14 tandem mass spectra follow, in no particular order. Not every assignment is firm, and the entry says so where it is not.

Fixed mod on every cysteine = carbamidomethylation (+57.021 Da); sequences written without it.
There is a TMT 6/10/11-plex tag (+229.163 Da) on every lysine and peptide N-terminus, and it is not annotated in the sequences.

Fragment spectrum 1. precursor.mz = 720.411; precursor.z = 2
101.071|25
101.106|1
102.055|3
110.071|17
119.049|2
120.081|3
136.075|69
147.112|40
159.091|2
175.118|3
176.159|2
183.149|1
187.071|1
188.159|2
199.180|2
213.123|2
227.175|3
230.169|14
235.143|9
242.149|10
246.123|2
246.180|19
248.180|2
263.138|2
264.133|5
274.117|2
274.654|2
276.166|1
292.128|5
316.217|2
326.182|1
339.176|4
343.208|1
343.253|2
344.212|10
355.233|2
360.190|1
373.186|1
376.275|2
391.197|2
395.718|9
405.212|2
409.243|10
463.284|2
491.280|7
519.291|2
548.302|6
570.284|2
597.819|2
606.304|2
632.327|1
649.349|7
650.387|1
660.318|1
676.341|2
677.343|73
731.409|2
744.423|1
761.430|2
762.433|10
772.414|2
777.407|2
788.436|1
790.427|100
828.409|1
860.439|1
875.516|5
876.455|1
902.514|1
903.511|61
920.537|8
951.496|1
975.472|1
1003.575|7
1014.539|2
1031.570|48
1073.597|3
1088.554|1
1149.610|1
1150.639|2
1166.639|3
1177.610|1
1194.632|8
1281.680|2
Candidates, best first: unidentified

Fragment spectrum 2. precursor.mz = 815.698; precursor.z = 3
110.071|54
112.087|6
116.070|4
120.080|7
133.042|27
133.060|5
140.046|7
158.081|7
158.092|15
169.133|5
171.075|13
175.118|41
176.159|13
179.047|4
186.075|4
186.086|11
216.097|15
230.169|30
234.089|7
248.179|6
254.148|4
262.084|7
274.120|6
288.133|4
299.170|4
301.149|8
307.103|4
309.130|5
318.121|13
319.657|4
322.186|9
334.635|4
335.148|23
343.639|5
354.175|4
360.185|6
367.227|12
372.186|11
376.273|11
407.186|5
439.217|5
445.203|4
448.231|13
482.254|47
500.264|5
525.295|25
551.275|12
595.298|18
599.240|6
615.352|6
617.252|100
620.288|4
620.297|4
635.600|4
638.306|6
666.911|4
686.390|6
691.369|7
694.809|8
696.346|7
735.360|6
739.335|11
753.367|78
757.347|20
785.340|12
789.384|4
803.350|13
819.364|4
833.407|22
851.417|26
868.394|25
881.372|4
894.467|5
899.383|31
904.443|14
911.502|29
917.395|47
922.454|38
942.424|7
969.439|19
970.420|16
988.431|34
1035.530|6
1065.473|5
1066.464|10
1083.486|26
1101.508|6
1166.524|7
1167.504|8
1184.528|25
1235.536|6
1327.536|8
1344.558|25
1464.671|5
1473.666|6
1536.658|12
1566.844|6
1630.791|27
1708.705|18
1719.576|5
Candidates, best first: not identified

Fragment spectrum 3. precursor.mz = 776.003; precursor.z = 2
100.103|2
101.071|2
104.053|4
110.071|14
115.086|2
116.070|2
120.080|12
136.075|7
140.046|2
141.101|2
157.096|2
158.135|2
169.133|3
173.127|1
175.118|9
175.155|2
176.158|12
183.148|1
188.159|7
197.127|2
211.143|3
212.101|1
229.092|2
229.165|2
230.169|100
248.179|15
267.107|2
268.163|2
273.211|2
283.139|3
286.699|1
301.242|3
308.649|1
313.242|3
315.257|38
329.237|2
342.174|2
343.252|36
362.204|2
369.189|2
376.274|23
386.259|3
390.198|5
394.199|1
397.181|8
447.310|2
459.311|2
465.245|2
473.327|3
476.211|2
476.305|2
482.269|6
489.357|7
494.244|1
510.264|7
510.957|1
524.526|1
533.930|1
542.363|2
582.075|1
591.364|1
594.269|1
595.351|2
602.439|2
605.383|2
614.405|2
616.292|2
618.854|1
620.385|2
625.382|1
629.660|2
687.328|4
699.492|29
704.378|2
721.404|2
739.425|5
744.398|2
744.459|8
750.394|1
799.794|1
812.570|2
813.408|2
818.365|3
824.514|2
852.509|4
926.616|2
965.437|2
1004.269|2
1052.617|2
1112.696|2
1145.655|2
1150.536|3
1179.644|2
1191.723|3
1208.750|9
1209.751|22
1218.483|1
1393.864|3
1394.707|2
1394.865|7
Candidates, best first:
1. IPANNLPLLK - 0.90
Annotation:
230.169,intact tag
283.139,internal-PAN
315.257,a1
342.174,internal-NNL
343.252,b1
376.274,y1
397.181,internal-PANN
489.357,y2
510.264,internal-PANNL
602.439,y3
625.382,b4
699.492,y4
739.425,b5
812.570,y5
824.514,a6
852.509,b6
926.616,y6
1191.723,y9-NH3
1208.750,y9

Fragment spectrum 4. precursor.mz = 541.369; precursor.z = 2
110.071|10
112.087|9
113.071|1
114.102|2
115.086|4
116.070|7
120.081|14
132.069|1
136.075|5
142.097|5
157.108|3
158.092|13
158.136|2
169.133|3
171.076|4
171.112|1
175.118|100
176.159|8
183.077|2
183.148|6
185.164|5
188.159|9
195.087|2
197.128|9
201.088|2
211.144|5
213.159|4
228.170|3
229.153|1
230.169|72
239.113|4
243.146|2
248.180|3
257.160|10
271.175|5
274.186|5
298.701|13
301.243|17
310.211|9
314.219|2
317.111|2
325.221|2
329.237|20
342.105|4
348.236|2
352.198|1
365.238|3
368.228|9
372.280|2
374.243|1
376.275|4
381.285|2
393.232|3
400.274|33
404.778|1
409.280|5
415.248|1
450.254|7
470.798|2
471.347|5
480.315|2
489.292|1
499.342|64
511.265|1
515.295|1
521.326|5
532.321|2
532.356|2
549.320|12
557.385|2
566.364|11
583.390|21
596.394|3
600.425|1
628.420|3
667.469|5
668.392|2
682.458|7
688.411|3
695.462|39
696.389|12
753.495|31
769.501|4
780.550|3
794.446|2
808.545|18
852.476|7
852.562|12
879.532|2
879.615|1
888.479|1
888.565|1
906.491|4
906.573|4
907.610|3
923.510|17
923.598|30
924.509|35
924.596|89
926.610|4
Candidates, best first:
1. VAVPVLVR - 0.95
Annotation:
112.087,imm(R-NH3)
157.108,y1-H2O
158.092,y1-NH3
169.133,internal-VP-CO
171.112,internal-AV
175.118,y1
185.164,internal-VL-CO
197.128,internal-VP
213.159,internal-VL
230.169,intact tag
257.160,y2-NH3
274.186,y2
301.243,a1
310.211,internal-PVL
329.237,b1
372.280,a2
400.274,b2
409.280,internal-VPVL
471.347,a3
499.342,b3
532.356,p-H2O++
566.364,y5-NH3
583.390,y5
596.394,b4
667.469,a5
682.458,y6
695.462,b5
753.495,y7
780.550,a6
808.545,b6
879.615,a7
907.610,b7

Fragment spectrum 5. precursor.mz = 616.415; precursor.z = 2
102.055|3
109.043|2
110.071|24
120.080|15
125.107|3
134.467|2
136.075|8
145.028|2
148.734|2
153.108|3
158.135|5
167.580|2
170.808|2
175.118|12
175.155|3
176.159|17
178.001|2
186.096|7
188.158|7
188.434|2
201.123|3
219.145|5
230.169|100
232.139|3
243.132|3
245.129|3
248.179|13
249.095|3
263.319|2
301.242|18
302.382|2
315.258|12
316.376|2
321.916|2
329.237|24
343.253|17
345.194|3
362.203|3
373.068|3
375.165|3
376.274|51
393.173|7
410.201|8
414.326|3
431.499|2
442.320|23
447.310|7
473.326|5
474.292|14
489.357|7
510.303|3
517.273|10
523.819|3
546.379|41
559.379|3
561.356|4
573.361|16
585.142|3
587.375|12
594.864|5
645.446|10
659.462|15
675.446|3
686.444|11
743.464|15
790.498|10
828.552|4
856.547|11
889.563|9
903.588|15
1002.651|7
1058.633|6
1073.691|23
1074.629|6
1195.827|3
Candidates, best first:
1. VLMLGIK - 0.95
Annotation:
230.169,intact tag
301.242,a1
329.237,b1
376.274,y1
414.326,a2
442.320,b2
489.357,y2
546.379,y3
573.361,b3
659.462,y4
686.444,b4
743.464,b5
790.498,y5
828.552,a6
856.547,b6
903.588,y6

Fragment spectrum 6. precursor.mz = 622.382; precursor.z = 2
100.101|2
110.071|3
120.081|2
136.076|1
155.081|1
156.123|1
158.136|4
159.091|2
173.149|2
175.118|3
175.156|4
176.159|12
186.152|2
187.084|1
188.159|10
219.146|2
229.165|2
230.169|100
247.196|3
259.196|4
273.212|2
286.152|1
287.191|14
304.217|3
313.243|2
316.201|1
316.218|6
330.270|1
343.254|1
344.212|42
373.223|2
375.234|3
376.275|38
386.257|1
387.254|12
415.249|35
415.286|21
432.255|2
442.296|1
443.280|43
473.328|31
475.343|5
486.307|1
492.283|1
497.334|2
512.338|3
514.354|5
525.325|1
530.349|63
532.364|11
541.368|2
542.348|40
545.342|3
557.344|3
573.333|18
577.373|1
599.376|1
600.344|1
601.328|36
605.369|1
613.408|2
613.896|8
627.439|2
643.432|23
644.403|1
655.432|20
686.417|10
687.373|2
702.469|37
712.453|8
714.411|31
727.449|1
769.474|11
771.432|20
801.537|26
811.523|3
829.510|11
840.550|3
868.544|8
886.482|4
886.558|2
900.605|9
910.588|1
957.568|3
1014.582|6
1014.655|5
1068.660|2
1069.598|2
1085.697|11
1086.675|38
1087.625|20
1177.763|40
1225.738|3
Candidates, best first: no confident match

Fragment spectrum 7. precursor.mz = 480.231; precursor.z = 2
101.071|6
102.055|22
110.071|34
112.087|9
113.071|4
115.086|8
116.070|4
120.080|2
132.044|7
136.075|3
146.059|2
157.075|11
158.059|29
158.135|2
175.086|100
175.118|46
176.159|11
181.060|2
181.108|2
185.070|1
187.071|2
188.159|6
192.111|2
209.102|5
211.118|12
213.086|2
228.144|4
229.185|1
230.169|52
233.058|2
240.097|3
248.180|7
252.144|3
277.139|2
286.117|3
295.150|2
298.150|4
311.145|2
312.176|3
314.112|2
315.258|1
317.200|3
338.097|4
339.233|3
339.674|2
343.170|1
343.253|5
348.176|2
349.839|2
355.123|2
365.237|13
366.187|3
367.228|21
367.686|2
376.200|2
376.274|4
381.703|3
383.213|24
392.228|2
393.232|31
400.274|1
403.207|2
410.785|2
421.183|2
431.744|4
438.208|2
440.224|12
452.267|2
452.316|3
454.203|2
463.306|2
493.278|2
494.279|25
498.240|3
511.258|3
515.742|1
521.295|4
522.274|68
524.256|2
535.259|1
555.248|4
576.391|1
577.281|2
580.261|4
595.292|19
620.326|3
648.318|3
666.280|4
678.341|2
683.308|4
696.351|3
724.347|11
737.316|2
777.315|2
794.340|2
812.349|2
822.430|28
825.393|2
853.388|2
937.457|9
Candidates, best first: unidentified

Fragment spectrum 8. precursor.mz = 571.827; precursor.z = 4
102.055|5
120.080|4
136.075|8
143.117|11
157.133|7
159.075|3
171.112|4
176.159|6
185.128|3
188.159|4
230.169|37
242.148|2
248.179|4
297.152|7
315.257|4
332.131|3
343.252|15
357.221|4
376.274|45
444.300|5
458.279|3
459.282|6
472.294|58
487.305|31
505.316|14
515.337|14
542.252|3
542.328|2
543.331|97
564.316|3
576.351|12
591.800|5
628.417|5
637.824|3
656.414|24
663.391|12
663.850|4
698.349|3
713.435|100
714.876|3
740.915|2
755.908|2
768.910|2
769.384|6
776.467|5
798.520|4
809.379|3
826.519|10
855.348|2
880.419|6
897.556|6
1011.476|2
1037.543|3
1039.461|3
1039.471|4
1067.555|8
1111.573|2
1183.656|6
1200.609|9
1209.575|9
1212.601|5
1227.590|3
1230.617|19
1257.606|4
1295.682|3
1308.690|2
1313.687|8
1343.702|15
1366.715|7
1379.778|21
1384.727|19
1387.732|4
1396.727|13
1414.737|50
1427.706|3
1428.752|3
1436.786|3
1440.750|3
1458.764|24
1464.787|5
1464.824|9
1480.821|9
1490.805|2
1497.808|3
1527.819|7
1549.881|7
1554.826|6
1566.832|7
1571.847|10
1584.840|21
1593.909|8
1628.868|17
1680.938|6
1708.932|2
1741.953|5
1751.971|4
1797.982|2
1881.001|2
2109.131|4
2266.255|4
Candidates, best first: no peptide assigned

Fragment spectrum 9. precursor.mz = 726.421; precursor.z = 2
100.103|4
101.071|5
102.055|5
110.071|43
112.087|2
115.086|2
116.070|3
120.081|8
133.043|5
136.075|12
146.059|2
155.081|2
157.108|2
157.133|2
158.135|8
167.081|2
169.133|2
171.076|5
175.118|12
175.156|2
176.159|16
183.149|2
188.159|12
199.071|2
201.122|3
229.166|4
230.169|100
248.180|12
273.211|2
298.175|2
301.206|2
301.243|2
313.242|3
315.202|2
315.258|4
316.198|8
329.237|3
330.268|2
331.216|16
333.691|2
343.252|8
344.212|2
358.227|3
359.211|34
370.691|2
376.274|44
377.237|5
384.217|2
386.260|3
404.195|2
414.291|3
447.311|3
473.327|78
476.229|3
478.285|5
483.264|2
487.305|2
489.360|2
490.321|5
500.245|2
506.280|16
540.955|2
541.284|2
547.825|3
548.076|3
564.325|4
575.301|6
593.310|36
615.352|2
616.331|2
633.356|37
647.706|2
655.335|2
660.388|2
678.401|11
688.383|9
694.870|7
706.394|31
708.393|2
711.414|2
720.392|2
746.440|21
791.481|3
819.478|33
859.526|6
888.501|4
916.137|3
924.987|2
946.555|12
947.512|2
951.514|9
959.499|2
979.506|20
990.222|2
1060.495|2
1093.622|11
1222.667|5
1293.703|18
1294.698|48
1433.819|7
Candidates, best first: not identified

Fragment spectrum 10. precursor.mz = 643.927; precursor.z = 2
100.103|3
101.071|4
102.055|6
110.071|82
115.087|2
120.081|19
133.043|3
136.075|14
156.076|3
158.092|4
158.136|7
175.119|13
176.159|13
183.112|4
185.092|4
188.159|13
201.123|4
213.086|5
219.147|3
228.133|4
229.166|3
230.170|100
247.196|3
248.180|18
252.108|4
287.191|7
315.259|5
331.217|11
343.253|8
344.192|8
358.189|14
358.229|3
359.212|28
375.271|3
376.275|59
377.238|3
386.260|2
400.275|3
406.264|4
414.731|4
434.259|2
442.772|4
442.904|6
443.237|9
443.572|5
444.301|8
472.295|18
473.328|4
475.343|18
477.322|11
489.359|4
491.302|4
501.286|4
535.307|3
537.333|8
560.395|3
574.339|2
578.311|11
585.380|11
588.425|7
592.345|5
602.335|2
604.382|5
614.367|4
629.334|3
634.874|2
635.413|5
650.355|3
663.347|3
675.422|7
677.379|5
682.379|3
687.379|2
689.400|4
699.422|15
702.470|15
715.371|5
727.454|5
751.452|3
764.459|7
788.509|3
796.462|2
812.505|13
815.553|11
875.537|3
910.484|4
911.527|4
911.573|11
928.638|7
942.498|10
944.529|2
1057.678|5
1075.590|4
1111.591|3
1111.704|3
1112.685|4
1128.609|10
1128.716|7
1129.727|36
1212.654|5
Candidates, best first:
1. EIINLVK - 0.75
2. EILNLVK - 0.15
Leucine and isoleucine cannot be told apart here.
Annotation (top candidate):
102.055,imm(E)
230.170,intact tag
331.217,a1
359.212,b1
376.275,y1
444.301,a2
472.295,b2
475.343,y2
585.380,b3
588.425,y3
635.413,p-NH3++
699.422,b4
702.470,y4
812.505,b5
815.553,y5
911.573,b6
928.638,y6

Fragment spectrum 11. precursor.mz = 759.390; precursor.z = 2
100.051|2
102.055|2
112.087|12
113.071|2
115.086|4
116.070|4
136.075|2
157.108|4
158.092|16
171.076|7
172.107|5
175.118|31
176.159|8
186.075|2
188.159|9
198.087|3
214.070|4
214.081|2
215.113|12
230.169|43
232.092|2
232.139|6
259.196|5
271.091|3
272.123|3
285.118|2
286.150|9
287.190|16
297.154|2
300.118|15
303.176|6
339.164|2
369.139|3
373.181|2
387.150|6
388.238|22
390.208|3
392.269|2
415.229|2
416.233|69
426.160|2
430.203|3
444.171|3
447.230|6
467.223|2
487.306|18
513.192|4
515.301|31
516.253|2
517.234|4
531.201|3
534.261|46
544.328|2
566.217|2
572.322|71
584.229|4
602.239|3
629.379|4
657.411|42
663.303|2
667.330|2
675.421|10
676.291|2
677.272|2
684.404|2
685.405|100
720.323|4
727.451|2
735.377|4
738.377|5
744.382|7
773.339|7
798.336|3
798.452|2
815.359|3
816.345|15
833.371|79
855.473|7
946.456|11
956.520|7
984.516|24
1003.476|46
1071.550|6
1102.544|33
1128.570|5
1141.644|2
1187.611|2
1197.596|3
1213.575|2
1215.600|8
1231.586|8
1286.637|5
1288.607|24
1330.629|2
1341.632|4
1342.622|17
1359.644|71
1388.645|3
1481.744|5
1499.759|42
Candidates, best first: no reliable match

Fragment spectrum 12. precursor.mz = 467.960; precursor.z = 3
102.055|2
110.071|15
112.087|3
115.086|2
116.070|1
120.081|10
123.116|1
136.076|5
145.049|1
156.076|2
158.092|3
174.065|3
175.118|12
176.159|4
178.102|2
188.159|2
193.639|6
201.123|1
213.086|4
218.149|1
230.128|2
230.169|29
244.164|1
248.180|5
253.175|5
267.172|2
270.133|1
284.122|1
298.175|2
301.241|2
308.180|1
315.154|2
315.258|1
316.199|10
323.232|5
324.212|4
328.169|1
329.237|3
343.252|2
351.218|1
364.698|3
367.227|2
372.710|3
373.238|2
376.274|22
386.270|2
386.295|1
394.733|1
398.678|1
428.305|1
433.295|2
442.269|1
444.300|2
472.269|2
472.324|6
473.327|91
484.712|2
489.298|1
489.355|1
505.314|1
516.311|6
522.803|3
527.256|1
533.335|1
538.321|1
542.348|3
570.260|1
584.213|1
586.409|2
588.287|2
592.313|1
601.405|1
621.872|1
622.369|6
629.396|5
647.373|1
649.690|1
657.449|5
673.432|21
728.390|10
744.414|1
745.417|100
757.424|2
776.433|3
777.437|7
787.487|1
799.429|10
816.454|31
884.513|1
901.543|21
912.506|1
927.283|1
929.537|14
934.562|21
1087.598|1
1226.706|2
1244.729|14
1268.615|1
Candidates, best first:
1. RFPDAIPK - 0.90
Annotation:
112.087,imm(R-NH3)
120.081,imm(F)
193.639,b1++
213.086,internal-PD
230.169,intact tag
267.172,b2++
284.122,internal-PDA
364.698,b4-NH3++
376.274,y1
386.270,b1
473.327,y2
516.311,b2-NH3
533.335,b2
586.409,y3
657.449,y4
728.390,b4-NH3
745.417,b4
799.429,b5-NH3
816.454,b5
901.543,a6
912.506,b6-NH3
929.537,b6

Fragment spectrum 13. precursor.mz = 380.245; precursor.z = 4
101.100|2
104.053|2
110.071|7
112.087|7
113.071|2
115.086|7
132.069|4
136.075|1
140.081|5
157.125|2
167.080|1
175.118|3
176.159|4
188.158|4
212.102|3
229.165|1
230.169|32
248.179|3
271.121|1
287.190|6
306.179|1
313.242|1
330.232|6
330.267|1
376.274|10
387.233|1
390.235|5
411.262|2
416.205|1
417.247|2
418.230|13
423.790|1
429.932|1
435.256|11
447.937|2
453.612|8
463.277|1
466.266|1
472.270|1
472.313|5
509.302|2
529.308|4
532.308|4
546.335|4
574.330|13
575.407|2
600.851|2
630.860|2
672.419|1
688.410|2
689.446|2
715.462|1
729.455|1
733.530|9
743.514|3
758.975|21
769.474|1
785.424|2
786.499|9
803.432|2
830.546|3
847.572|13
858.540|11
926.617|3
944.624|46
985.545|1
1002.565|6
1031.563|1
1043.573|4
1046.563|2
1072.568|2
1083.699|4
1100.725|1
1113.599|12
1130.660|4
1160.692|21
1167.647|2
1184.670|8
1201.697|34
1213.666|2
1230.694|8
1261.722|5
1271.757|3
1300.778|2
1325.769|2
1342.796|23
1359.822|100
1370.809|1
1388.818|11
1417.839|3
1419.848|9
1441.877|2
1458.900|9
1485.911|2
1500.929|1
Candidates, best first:
1. GMRPNKK - 0.90
Annotation:
104.053,imm(M)
112.087,imm(R-NH3)
230.169,intact tag
287.190,b1
376.274,y1
390.235,a2
411.262,y6+++
418.230,b2
546.335,a3
574.330,b3
733.530,y2
785.424,b5
830.546,y3-NH3
847.572,y3
926.617,y4-H2O
944.624,y4
1083.699,y5-NH3
1100.725,y5

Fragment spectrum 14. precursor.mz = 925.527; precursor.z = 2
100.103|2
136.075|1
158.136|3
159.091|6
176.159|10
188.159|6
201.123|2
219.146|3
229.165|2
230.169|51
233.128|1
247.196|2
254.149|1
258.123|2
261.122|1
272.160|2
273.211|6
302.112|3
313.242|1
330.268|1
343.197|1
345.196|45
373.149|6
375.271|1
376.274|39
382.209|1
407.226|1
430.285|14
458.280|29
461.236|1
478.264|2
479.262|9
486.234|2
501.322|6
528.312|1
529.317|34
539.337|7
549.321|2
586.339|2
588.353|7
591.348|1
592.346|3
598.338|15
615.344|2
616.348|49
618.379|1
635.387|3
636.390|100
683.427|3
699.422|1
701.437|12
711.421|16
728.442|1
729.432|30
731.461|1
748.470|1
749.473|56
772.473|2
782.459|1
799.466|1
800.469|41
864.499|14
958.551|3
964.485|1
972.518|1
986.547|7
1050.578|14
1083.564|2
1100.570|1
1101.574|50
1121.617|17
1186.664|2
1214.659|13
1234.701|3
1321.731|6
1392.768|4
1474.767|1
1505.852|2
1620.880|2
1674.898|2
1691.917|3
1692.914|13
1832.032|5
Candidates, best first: unassigned

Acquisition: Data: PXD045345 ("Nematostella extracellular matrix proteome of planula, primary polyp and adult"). Sample from Nematostella vectensis. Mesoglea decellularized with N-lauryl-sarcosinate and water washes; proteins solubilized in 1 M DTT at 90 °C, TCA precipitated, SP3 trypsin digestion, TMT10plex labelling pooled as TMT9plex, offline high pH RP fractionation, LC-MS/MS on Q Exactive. Digest: trypsin. MS instrument: Q Exactive.